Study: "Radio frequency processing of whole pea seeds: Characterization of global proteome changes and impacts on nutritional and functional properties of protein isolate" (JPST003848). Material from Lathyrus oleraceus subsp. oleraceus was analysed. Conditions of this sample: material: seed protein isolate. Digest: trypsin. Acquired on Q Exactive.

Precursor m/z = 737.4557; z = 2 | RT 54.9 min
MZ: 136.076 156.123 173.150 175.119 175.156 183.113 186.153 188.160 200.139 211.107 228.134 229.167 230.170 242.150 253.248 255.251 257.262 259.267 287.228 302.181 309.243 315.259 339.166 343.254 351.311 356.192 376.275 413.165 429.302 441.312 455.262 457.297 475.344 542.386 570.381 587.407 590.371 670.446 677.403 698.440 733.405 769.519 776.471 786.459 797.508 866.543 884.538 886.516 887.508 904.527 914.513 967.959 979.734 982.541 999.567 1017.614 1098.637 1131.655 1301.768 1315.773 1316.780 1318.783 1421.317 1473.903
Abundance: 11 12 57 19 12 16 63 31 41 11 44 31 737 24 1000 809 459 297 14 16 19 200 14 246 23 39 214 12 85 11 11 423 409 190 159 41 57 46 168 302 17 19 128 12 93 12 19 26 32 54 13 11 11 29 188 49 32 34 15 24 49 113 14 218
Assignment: (tmt)-LNIQVSDVK(tmt)
How sure: almost certain, 99%
Could also be: none
Mods: a TMT 6/10/11-plex tag on the N-terminus and a TMT 6/10/11-plex tag on K9
Chemical formula: C60[13C]8H118N14[15N]2O19
Monoisotopic mass: 1472.8968 Da
Error: +0.0 ppm
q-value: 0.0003
Organism: Pisum sativum
Observed mass: 1472.897 Da
Peak identities:
ion	m/z
NI-CO internal	200.139
NI internal	228.134
intact tag	230.170
IQ internal	242.150
a1	315.259
b1	343.254
NIQ internal	356.192
y1	376.275
a2	429.302
NIQV internal	455.262
b2	457.297
y2	475.344
a3	542.386
b3	570.381
y3	590.371
a4	670.446
y4	677.403
b4	698.440
y5	776.471
b5	797.508
b6	884.538
y6-H2O	886.516
y6-NH3	887.508
y6	904.527
b7-NH3	982.541
b7	999.567
y7	1017.614
b8	1098.637
y8	1131.655
p	1473.903